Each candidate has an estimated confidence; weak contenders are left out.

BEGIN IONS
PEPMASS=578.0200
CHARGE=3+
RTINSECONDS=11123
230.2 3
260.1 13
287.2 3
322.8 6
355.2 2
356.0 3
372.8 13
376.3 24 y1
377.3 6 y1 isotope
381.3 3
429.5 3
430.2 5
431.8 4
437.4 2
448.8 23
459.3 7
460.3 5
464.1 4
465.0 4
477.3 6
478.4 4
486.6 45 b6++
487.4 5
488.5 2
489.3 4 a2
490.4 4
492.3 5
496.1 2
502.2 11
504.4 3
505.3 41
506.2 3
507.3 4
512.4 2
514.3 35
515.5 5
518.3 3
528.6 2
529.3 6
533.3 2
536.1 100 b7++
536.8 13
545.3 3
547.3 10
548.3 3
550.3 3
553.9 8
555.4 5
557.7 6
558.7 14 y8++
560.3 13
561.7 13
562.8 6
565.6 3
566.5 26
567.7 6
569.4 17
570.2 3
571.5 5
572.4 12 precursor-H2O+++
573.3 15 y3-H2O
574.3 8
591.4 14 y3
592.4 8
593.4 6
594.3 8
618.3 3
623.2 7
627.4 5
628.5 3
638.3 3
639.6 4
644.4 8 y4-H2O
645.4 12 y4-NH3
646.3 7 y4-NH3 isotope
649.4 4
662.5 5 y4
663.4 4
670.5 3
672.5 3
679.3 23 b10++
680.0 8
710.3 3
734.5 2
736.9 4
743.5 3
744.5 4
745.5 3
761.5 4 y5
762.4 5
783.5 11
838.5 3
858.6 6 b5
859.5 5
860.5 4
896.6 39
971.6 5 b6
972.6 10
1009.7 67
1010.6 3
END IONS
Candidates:
1) (tmt)-WTVELIVANTK(tmt) - 99%
Intensity explained: 32%; Cleavages seen: 6 of 10; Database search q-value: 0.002; Protein match: Ribosomal biogenesis protein LAS1L (LAS1L, Q9Y4W2); Location: 422-432; Protein's organism: Homo sapiens; Measured neutral mass: 1731.038 Da

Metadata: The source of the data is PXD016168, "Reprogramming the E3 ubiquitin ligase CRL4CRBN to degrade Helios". Derived from Homo sapiens. The sample: run type: fraction series; strain: Jurkat; material: cells; health: T-cell acute lymphoblastic leukemia cell line; time: 4 hours; tmt channels: vehicle (DMSO) x3, ALV1 1 µM, ALV2 1 µM; fraction: 3. Digestion was done with trypsin. Fragmentation was carried out by CID, with Orbitrap Fusion Lumos as the instrument. Fragment m/z values are accurate only to about 0.5.